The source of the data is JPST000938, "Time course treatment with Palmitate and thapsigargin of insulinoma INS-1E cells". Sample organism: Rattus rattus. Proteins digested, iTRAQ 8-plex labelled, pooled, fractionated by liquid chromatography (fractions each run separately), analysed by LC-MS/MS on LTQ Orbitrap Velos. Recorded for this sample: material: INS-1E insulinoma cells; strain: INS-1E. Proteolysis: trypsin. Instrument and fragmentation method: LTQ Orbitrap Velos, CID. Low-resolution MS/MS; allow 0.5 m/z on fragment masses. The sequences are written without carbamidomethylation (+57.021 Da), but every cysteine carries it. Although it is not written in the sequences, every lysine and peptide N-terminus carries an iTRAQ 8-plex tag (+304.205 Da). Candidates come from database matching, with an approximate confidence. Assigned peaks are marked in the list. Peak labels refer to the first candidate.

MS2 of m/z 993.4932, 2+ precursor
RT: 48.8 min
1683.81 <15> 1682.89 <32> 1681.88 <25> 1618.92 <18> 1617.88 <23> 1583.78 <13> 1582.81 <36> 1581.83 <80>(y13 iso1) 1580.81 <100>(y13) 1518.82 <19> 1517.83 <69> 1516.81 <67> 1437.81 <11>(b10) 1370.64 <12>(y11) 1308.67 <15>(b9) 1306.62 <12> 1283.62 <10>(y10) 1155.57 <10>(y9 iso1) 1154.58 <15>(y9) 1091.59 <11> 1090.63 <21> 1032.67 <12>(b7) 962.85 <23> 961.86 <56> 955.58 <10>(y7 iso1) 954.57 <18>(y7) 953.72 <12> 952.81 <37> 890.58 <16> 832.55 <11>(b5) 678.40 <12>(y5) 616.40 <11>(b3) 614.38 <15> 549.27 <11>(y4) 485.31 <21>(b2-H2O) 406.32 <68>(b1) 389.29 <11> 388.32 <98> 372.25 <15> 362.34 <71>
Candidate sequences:
- TPLSEAEFEEIM[Oxidation]NR (99%)
Molecular formula: C78[13C]7H136N21[15N]O30S; Monoisotopic mass: 1984.9719 Da; Mass error: -0.0 ppm; Explained intensity: 37%; Backbone bonds with an ion: 7 of 13; Neutral mass: 1984.972 Da; Stretches of unproven order: P2-L3, A6-E7, F8-E9, I11-R14